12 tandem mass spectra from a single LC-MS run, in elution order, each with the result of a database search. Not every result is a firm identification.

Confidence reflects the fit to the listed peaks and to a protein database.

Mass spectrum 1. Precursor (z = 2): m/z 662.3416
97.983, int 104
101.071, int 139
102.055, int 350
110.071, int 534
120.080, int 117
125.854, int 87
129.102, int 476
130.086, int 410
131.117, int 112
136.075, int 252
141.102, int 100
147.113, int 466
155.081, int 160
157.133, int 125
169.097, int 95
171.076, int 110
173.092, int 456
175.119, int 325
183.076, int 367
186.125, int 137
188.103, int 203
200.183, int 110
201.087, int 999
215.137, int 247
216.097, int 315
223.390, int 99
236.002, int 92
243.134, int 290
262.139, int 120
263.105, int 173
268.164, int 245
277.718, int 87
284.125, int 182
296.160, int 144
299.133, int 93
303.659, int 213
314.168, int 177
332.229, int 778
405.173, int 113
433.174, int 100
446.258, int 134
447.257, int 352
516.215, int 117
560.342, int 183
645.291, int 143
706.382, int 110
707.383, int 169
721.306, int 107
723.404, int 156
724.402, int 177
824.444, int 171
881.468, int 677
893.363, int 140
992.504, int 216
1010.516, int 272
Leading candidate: EAIEGTYIDK[Carbamidomethyl]K [75%]; else anything else [25%]
Fragment ions:
  201.087 b2+
  332.229 y2+
  881.468 y7+
  129.102 y1-H2O+
  147.113 y1+
  173.092 a2+
  130.086 y1-NH3+
  183.076 b2-H2O+
  447.257 y3+
  102.055 a1+
  243.134 IE internal
  1010.516 y8+
  136.075 imm(Y)
  215.137 IE-CO internal
  992.504 y8-H2O+
  560.342 y4+
  314.168 b3+
  824.444 y6+
  723.404 y5+
  296.160 b3-H2O+
  706.382 y5-NH3+

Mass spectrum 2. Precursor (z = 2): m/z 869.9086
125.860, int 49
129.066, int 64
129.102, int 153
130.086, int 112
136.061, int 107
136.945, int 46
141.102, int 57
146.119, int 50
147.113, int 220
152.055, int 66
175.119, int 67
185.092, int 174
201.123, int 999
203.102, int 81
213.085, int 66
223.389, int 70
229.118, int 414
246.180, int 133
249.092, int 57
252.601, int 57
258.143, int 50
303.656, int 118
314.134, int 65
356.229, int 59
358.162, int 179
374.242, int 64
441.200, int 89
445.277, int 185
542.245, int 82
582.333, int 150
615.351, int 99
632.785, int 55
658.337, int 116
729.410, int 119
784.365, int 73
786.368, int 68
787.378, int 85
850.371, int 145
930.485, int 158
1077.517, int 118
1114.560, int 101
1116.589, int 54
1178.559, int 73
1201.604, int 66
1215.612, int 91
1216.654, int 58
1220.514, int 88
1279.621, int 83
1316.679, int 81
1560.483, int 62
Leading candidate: DIETTTM[Oxidation]SNFHAQVK as its M+1 isotope [99%]
Source protein: Lysine-specific demethylase RSBN1L (RSBN1L, Q6PCB5)
Taxon: Homo sapiens
Residues whose order the peaks leave open: D1-I2, S8-N9
Fragment ions:
  201.123 a2+
  229.118 b2+
  147.113 y1+
  445.277 y4+
  358.162 b3+
  185.092 TT-H2O internal
  930.485 y8+
  129.102 y1-H2O+
  582.333 y5+
  246.180 y2+
  729.410 y6+
  1077.517 y9+
  130.086 y1-NH3+
  1114.560 y10-CH4SO+
  1215.612 y11-CH4SO+
  441.200 b4-H2O+
  1279.621 y11+
  542.245 b5-H2O+
  203.102 TT internal
  1178.559 y10+
  374.242 y3+
  356.229 y3-H2O+
  249.092 TM[Oxidation] internal

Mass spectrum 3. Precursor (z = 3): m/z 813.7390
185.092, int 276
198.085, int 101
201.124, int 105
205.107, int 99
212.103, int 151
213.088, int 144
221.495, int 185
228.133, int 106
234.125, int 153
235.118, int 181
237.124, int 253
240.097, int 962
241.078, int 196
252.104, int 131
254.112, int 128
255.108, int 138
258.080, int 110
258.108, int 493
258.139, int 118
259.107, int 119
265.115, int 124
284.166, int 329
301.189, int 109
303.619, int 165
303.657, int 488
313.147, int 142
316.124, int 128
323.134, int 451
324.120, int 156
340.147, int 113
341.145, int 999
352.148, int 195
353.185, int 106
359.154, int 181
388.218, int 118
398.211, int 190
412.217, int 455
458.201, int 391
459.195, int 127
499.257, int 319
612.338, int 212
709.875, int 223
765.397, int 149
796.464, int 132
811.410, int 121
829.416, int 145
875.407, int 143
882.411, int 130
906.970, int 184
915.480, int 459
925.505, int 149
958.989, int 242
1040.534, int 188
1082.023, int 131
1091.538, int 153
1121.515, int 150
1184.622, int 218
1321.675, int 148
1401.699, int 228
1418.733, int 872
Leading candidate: EQTYSPSVQPHSTAELALTNHK as its M+1 isotope [99%]
Source protein: Golgin-45 (BLZF1, Q9H2G9)
Taxon: Homo sapiens
Residues whose order the peaks leave open: E1-Q2, P6-Q9, S12-A14, L16-A17, N20-K22
Fragment ions:
  341.145 b3-H2O+
  240.097 b2-H2O+
  1418.733 y13+
  258.108 b2+
  915.480 y17++
  412.217 PSVQ internal
  499.257 y4+
  185.092 SP internal
  237.124 TY-CO internal
  958.989 y18++
  1401.699 y13-NH3+
  709.875 y13++
  1184.622 y11+
  612.338 y5+
  241.078 b2-NH3+
  352.148 TYS internal
  398.211 y3+
  1040.534 y19++
  906.970 y17-NH3++
  359.154 b3+
  235.118 PH internal
  925.505 y8+
  765.397 y14-NH3++
  1321.675 y12+
  796.464 y7+
  265.115 TY internal
  228.133 VQ internal

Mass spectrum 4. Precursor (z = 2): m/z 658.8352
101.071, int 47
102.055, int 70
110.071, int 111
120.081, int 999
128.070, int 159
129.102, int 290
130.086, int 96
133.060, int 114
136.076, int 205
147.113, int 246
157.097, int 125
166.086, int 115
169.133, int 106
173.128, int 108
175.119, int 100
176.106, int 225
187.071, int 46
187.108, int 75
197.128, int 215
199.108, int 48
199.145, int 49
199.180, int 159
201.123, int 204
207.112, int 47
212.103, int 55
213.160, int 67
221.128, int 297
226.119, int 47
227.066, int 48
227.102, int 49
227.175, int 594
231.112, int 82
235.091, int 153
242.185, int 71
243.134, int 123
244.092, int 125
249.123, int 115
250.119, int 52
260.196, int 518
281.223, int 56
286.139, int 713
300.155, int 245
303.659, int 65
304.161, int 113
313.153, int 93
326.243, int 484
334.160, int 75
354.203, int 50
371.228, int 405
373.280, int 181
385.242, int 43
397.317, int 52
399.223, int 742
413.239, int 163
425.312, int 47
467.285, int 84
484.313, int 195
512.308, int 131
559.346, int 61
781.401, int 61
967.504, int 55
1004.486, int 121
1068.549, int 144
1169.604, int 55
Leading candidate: FTTK[Carboxymethyl]RPNTFF [75%]; else anything else [25%]
Fragment ions:
  120.081 imm(F)
  221.128 a2+
  1068.549 y8+
  249.123 b2+
  166.086 y1+
  313.153 y2+
  231.112 b2-H2O+
  781.401 y6+
  967.504 y7+
  1169.604 y9+

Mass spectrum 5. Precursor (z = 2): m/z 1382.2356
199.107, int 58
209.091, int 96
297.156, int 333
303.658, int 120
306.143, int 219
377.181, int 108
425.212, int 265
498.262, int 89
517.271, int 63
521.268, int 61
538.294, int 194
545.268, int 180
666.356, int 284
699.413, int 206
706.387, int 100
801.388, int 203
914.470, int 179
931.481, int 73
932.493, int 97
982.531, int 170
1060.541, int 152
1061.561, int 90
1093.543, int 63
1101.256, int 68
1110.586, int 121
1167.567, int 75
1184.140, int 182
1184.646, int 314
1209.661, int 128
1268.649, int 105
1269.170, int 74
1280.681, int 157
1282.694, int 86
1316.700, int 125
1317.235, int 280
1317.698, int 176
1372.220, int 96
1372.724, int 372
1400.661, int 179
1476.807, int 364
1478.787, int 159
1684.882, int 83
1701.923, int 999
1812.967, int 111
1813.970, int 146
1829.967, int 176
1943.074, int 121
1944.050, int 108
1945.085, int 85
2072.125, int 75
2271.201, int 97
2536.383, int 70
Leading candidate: EPPAPAQQLQPQPVAVQGPEPARVEK as its M+2 isotope [90%]
Source protein: Putative divalent cation/proton antiporter TMEM165 (TMEM165, Q9HC07)
Taxon: Homo sapiens
Residues whose order the peaks leave open: P2-A4, P5-Q8, P11-Q12, P13-V14, G18-E20, P21-K26
Fragment ions:
  1701.923 y16+
  1372.724 p-NH3++
  1476.807 y14+
  297.156 PAQ internal
  1184.646 y22++ iso1
  666.356 PAQQLQ internal
  425.212 PAQQ internal
  306.143 b3-H2O+
  699.413 y6+
  801.388 b8-H2O+
  538.294 PAQQL internal
  1184.140 y22++
  545.268 b6-H2O+
  914.470 b9-H2O+
  1829.967 y17+
  982.531 y9+
  1280.681 y12+
  1060.541 b10+
  1813.970 y17-NH3+ iso1
  1209.661 y11+
  1316.700 y25++
  1943.074 y18+
  1110.586 y10+
  1812.967 y17-NH3+
  377.181 b4-H2O+
  1268.649 b12-NH3+
  932.493 b9+
  209.091 b2-H2O+
  1372.220 p-H2O++
  498.262 QQLQ internal
  1684.882 y16-NH3+
  1093.543 y10-NH3+
  199.107 a2+

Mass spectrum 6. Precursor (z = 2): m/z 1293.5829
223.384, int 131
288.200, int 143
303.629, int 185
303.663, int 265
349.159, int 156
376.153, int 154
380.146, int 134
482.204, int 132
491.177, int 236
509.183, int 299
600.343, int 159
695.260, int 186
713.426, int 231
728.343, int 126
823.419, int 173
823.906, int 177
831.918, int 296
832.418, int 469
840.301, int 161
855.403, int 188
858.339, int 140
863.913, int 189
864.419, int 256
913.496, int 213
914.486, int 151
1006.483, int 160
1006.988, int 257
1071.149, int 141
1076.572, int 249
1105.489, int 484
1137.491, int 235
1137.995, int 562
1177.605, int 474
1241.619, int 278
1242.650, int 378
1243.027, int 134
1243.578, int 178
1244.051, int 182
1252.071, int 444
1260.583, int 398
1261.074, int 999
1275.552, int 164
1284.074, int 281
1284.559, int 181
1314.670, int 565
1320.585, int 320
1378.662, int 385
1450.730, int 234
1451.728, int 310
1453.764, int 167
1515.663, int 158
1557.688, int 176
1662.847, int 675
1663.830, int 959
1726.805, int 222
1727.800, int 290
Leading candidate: ETYDWYPNHHTYAELM[Oxidation]QTLR as its M+2 isotope [90%]
Source protein: Small ribosomal subunit protein mS33 (MRPS33, Q9Y291)
Taxon: Homo sapiens
Residues whose order the peaks leave open: E1-D4, P7-H9, T11-T18, L19-R20
Fragment ions:
  1314.670 y11-CH4SO+
  1177.605 y10-CH4SO+
  832.418 y14-CH4SO++ iso1
  1378.662 y11+
  1451.728 y12-CH4SO+
  509.183 b4+
  831.918 y14-CH4SO++
  1727.800 y14+ iso1
  1284.074 p-NH3++
  1241.619 y10+
  864.419 y14++ iso1
  491.177 b4-H2O+
  713.426 y6-CH4SO+
  1726.805 y14+
  913.496 y8-CH4SO+
  863.913 y14++
  855.403 y14-NH3++
  695.260 b5+
  840.301 b6-H2O+
  600.343 y5-CH4SO+
  376.153 b3-H2O+
  288.200 y2+

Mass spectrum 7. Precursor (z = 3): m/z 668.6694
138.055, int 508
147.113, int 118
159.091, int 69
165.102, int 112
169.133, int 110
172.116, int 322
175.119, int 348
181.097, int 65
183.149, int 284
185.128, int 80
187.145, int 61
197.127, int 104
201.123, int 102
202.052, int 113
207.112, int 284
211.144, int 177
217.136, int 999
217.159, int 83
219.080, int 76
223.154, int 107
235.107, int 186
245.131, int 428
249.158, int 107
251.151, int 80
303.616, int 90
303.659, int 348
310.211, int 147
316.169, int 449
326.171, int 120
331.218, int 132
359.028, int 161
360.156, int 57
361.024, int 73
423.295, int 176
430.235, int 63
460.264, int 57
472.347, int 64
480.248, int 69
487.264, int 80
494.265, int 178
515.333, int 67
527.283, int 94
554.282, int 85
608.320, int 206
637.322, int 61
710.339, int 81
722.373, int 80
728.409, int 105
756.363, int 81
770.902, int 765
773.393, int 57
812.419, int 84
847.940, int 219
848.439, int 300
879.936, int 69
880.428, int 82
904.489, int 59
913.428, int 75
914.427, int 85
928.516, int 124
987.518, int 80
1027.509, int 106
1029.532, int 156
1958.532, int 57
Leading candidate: MLAM[Oxidation]PIDLDTLSPEERR as its M+1 isotope [99%]
Source protein: Large ribosomal subunit protein mL55 (MRPL55, Q7Z7F7)
Taxon: Homo sapiens
Residues whose order the peaks leave open: M1-L2, I6-D7, L8-D9, T10-L11, S12-E14
Fragment ions:
  217.136 a2+
  770.902 y13++
  316.169 b3+
  245.131 b2+
  175.119 y1+
  848.439 y15-CH4SO++ iso1
  847.940 y15-CH4SO++
  608.320 y10++
  494.265 y8++
  331.218 y2+
  326.171 PID internal
  554.282 PIDLD internal
  756.363 y6-NH3+
  722.373 y12++
  987.518 y8+
  879.936 y15++
  460.264 y3+
  773.393 y6+

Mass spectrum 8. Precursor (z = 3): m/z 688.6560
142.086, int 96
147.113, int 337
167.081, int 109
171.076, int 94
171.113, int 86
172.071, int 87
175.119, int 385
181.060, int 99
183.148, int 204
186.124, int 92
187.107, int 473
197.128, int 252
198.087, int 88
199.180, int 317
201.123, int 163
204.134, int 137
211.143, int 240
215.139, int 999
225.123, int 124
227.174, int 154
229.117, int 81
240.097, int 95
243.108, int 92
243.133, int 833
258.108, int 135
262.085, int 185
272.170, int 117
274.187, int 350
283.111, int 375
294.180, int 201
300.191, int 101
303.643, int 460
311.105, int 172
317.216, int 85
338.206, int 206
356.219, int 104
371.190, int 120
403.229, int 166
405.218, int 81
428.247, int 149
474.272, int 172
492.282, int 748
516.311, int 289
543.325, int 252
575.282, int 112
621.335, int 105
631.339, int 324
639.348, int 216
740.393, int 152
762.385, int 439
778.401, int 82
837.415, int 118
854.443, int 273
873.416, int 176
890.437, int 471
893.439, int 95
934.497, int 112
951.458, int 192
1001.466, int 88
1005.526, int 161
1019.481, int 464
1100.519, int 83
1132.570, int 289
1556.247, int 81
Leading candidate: LK[Carboxymethyl]QM[Oxidation]FGNADMNTFPTFK [65%]; else LK[Carboxymethyl]QMFGNADM[Oxidation]NTFPTFK [10%]; else anything else [25%]
Fragment ions for the first candidate:
  492.282 y4+
  147.113 y1+
  854.443 y7+
  639.348 y5+
  294.180 y2+
  474.272 y4-H2O+
  740.393 y6+
  428.247 b3+
  837.415 y7-NH3+
  575.282 b4+
  621.335 y5-H2O+
  300.191 b2+
  142.086 b2-NH3++
  243.108 GNA internal
  1100.519 y9+

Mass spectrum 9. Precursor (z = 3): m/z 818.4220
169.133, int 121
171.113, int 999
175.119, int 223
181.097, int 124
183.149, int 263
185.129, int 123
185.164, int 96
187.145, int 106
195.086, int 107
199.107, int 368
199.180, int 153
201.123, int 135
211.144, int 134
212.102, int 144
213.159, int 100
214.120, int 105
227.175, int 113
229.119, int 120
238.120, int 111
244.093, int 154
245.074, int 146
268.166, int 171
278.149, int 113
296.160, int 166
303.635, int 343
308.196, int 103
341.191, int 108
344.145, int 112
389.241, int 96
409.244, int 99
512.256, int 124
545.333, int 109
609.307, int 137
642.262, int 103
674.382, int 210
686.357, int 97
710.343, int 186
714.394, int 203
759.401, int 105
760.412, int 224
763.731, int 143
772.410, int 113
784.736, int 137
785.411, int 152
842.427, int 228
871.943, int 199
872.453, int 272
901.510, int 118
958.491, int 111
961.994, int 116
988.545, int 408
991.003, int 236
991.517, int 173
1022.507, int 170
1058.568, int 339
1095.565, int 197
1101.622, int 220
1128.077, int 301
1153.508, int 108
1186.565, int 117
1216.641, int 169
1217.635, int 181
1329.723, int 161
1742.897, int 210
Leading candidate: TPPLGPM[Oxidation]PNSDIDLSNLERLEK as its M+1 isotope [99%]
Source protein: Large ribosomal subunit protein mL38 (MRPL38, Q96DV4)
Taxon: Homo sapiens
Residues whose order the peaks leave open: T1-P2, G5-M7, P8-D11, N16-L17, L20-K22
Fragment ions:
  171.113 a2+
  988.545 y8+
  199.107 b2+
  872.453 y15++ iso1
  1101.622 y9+
  674.382 y5+
  1742.897 y15+
  871.943 y15++
  710.343 b7+
  1217.635 y10+ iso1
  268.166 a3+
  1022.507 y18++
  1216.641 y10+
  296.160 b3+
  1329.723 y11+
  609.307 PPLGPM[Oxidation] internal
  181.097 b2-H2O+
  512.256 PLGPM[Oxidation] internal
  901.510 y7+
  278.149 b3-H2O+
  344.145 DID internal
  545.333 y4+
  308.196 PPL internal
  409.244 b4+
  389.241 y3+

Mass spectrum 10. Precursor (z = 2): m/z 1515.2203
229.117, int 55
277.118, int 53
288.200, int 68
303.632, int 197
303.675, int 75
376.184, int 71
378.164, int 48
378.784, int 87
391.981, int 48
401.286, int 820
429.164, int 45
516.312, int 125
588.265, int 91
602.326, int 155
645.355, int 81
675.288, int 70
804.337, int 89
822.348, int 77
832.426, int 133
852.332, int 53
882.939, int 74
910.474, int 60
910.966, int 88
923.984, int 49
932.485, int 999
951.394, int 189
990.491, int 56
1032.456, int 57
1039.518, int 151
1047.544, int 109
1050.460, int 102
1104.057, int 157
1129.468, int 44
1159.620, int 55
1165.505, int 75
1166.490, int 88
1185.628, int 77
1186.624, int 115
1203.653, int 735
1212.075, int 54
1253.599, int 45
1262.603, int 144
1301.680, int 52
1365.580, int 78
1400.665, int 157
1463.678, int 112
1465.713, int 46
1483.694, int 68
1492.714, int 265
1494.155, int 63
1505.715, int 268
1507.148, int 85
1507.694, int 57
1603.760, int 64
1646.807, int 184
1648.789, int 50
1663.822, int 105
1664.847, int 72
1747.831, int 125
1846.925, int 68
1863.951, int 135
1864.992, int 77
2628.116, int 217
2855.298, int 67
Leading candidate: VEFETSEEVDVTPTFDTMGLREDLLR as its M+1 isotope [99%]
Source protein: Eukaryotic initiation factor 4A-III (EIF4A3, P38919)
Taxon: Homo sapiens
Residues whose order the peaks leave open: V1-E2, S6-E7, P13-D16, T17-R21, L25-R26
Fragment ions:
  932.485 y16++
  401.286 y3+
  1203.653 y10+
  1505.715 p-H2O++
  2628.116 b23+
  951.394 b8+
  1646.807 y14-NH3+
  1104.057 y19++
  1400.665 y24++
  1039.518 y18++
  1262.603 y22++
  1863.951 y16+
  832.426 y14++
  516.312 y4+
  1186.624 y10-NH3+
  1663.822 y14+
  1050.460 b9+
  588.265 b5-H2O+
  804.337 b7-H2O+
  645.355 y5+
  1365.580 b12+
  1185.628 y10-H2O+
  822.348 b7+
  1165.505 b10+
  882.939 y15++
  376.184 b3+
  675.288 b6-H2O+
  288.200 y2+
  1846.925 y16-NH3+
  1032.456 b9-H2O+
  229.117 b2+
  1212.075 y21++
  277.118 EF internal
  923.984 y16-NH3++
  378.164 FET internal
  1253.599 y22-H2O++

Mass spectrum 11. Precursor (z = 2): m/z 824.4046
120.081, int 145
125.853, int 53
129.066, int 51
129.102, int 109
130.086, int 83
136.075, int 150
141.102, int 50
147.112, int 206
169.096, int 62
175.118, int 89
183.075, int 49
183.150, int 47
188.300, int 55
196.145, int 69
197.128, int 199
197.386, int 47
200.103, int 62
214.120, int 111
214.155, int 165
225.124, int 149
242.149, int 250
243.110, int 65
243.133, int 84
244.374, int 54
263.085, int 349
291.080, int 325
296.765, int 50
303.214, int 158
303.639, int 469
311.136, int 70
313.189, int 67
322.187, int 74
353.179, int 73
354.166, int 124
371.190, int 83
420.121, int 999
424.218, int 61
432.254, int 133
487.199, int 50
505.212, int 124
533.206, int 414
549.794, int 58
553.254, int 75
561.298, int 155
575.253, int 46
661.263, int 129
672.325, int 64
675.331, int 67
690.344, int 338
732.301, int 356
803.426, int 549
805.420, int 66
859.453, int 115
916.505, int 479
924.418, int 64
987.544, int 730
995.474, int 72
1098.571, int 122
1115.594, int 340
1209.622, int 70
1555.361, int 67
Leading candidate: C[Pyro-carbamidomethyl]FELQALLEEERK [75%]; else anything else [25%]
Fragment ions:
  420.121 b3+
  987.544 y8+
  803.426 y6+
  916.505 y7+
  533.206 b4+
  732.301 b6+
  263.085 a2+
  1115.594 y9+
  690.344 y5+
  291.080 b2+
  242.149 LQ internal
  147.112 y1+
  214.155 LQ-CO internal
  303.214 y2+
  561.298 y4+
  225.124 EL-H2O internal
  120.081 imm(F)
  432.254 y3+
  661.263 b5+
  505.212 a4+
  1098.571 y9-NH3+
  129.102 y1-H2O+
  243.133 EL internal
  371.190 ELQ internal
  130.086 y1-NH3+
  353.179 ELQ-H2O internal
  313.189 LQA internal
  672.325 y5-H2O+
  200.103 QA internal
  549.794 y9-NH3++

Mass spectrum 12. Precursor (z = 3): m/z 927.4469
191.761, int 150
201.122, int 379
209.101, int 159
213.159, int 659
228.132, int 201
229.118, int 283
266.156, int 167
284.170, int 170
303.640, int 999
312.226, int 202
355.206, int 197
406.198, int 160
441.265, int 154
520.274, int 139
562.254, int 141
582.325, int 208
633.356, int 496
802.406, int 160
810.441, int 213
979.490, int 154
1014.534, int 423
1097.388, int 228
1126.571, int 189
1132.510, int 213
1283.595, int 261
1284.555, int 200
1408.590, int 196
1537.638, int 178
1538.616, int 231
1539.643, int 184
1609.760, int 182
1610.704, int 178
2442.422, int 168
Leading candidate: LVVEMGGRC[Carbamidomethyl]EFEEVQ[Deamidated]GFLDQVAHK as its M+2 isotope [75%]; else LVVEMGGRC[Carbamidomethyl]EFEEVQGFLDQVAHK as its M+3 isotope [15%]
Source protein: Large ribosomal subunit protein uL16m (MRPL16, Q9NX20)
Taxon: Homo sapiens
Fragment ions for the first candidate:
  213.159 b2+
  1014.534 y9+
  1283.595 y22++
  810.441 y7+
  582.325 y5+
  312.226 b3+
  355.206 y3+
  1126.571 y10-NH3+
  284.170 y2+
  441.265 b4+

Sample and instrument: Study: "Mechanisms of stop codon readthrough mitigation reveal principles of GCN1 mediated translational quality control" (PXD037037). Species listed for the study: Caenorhabditis elegans and Homo sapiens. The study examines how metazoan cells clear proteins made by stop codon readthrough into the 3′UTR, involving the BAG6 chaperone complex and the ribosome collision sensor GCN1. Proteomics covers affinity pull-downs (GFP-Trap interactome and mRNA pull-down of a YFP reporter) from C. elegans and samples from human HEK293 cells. Proteins were proteolysed with trypsin. Fragment spectra were generated by HCD and measured on Q Exactive HF.